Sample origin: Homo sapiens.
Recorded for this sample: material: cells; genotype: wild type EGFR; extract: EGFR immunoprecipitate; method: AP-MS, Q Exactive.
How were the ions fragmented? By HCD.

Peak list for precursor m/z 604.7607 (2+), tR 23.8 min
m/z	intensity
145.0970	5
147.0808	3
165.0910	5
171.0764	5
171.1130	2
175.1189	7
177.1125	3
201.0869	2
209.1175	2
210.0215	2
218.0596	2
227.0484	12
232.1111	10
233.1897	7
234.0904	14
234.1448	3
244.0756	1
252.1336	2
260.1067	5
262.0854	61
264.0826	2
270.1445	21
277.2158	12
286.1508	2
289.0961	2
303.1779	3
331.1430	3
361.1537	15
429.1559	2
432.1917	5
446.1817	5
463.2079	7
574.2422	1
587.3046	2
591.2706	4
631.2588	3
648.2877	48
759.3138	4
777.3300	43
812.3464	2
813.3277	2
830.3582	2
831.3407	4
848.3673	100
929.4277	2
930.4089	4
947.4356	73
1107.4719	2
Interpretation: TC(+57.02)VAEGQC(+57.02)QR (prob. 99%)
Modifications: carbamidomethylation on C2 and carbamidomethylation on C8 | Chemical formula: C45H77N17O18S2 | Calculated mass: 1207.5074 Da | Mass error: -0.4 ppm | Bond coverage: 9 of 9 | Protein match: Progranulin (GRN, P28799) | Position in protein: 409-418 | Taxon: Homo sapiens
Fragment annotation:
| m/z | ion |
|---|---|
| 171.1130 | int. VA |
| 175.1189 | y1 |
| 201.0869 | int. AE |
| 232.1111 | int. C(+57.02)V-CO |
| 234.0904 | a2 |
| 244.0756 | b2-H2O |
| 260.1067 | int. C(+57.02)V |
| 262.0854 | b2 |
| 286.1508 | y2-NH3 |
| 289.0961 | int. QC(+57.02) |
| 303.1779 | y2 |
| 331.1430 | int. C(+57.02)VA |
| 361.1537 | b3 |
| 432.1917 | b4 |
| 446.1817 | y3-NH3 |
| 463.2079 | y3 |
| 574.2422 | y4-NH3 |
| 591.2706 | y4 |
| 631.2588 | y5-NH3 |
| 648.2877 | y5 |
| 759.3138 | y6-H2O |
| 777.3300 | y6 |
| 830.3582 | y7-H2O |
| 831.3407 | y7-NH3 |
| 848.3673 | y7 |
| 929.4277 | y8-H2O |
| 930.4089 | y8-NH3 |
| 947.4356 | y8 |
| 1107.4719 | y9 |